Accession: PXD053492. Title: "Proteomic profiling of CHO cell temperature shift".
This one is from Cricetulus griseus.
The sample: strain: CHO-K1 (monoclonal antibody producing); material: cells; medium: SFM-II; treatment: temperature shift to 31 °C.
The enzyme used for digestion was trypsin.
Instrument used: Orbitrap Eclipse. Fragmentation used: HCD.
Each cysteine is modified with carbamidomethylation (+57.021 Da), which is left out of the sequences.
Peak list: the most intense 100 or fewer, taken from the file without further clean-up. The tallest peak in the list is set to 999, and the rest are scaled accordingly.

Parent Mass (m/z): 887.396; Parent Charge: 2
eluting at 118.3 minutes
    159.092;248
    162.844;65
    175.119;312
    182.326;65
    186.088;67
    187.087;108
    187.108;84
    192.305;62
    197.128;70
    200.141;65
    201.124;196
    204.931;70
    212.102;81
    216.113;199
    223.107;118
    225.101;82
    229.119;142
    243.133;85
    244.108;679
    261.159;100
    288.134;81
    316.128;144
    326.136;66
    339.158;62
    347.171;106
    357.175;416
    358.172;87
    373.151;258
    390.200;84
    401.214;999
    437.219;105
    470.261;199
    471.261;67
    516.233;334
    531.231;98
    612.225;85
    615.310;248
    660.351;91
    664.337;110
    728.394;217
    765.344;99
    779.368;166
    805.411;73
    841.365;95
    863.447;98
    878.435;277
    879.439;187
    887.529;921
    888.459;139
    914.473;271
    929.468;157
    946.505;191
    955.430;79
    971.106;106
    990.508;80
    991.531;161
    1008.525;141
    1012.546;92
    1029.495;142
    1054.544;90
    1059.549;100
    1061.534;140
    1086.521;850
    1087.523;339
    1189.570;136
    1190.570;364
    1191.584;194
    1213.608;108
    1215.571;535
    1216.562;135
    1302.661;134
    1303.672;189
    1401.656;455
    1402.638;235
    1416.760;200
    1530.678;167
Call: GWEWEGDWIVDPER
How sure: 0.99
PTMs: none | Molecular formula: C82H108N20O25 | Calculated monoisotopic mass: 1772.7794 Da | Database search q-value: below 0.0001 | Neutral mass: 1772.777 Da | Order taken from the database: G1-W2, V10-D11, P12-E13
Ion assignments: 159.092 [imm(W)]; 175.119 [y(1)]; 216.113 [a(2)]; 244.108 [b(2)]; 288.134 [int(WE-28)]; 316.128 [int(WE)]; 373.151 [b(3)]; 401.214 [y(3)]; 615.310 [y(5)]; 728.394 [y(6)]; 914.473 [y(7)]; 1029.495 [y(8)]; 1086.521 [y(9)]; 1087.523 [y(9) 13C]; 1215.571 [y(10)]; 1530.678 [y(12)]
Probably co-isolated: DLQLLEDGDLTVIGDR (2+, m/z 886.45): 229.119 [b(2)]; 357.175 [b(3)]; 470.261 [b(4)]; 1189.570 [y(11)]; 1302.661 [y(12)]